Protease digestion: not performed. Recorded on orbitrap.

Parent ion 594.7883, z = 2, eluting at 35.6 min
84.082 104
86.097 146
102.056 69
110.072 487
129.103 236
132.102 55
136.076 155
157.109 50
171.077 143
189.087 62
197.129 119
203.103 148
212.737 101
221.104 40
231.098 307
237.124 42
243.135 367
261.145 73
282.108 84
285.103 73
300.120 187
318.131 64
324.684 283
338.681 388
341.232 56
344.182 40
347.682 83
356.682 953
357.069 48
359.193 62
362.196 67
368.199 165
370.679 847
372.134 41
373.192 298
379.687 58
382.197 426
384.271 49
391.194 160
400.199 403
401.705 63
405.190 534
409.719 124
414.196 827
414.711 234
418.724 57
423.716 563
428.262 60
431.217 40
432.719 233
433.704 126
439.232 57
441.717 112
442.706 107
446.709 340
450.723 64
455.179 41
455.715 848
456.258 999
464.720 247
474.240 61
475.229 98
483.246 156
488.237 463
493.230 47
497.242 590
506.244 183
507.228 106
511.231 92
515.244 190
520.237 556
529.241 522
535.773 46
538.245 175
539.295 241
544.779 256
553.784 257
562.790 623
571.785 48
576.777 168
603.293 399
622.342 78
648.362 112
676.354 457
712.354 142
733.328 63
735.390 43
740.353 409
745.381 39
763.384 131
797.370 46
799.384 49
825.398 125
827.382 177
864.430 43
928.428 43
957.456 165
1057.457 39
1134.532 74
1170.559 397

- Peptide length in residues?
  Number of residues: 10.

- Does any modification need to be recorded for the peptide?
  Yes. On the peptide: oxidation on M5.

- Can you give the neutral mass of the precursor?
  1187.562 Da, from (m/z − 1.00728) × 2.

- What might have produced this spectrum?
  RLADM[Oxidation]HSTEI, firm, 99%

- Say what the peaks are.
  86.097 → Imm-L/I
102.056 → Imm-E
110.072 → Imm-H
132.102 → y1
243.135 → y2-H2O
261.145 → y2
300.120 → internal-STE-H2O
318.131 → internal-STE
341.232 → b3
344.182 → y3-H2O
362.196 → y3
370.679 → b6(2+)
372.134 → internal-M[Oxidation]HS
405.190 → b7-H2O(2+)
414.196 → b7(2+)
428.262 → a4
431.217 → y4-H2O
439.232 → b4-NH3
455.715 → b8-H2O(2+)
456.258 → b4
464.720 → b8(2+)
520.237 → b9-H2O(2+)
529.241 → b9(2+)
539.295 → b5-CH4SO
562.790 → parent-CH4SO(2+)
603.293 → b5
676.354 → b6-CH4SO
712.354 → a6
733.328 → y6
740.353 → b6
763.384 → b7-CH4SO
799.384 → a7
827.382 → b7
864.430 → b8-CH4SO
928.428 → b8